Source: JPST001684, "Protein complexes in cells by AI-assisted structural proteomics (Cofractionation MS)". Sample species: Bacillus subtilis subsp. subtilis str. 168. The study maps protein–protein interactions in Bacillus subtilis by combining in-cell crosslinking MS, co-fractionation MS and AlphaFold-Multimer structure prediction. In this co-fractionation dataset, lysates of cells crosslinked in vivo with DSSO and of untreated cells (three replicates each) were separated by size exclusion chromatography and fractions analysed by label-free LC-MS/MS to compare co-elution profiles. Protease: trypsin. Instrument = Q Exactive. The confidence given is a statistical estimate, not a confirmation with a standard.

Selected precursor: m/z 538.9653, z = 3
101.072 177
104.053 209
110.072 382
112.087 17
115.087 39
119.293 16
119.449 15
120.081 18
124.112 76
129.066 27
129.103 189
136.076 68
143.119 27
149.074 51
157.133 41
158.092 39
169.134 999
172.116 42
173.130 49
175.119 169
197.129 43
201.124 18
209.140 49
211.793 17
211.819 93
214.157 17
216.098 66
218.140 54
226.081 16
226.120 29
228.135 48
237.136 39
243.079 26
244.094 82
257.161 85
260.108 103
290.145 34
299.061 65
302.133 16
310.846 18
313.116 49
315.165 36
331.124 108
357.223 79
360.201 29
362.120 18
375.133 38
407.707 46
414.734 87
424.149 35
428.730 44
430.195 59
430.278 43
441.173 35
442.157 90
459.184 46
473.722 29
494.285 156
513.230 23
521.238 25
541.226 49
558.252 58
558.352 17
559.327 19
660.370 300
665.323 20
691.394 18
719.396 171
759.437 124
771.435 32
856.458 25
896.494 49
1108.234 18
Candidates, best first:
1. SIRHPQHVTEAALR (99%)
PTMs: none
Calculated monoisotopic mass: 1613.8750 Da
Mass error: -0.6 ppm
Cleavages seen: 9 of 13
Species: Bacillus subtilis
Identified fragments: {"Q immonium": 101.07, "H immonium": 110.07, "R-NH3 immonium": 112.09, "y1-NH3+": 158.09, "a2+": 173.13, "y1+": 175.12, "b2+": 201.12, "int. TEA": 302.13, "b3+": 357.22, "b6++": 360.20, "b7++": 428.73, "y4+": 430.28, "b4+": 494.29, "y5+": 559.33, "y6+": 660.37, "b6+": 719.40, "y7+": 759.44, "b7+": 856.46, "y8+": 896.49}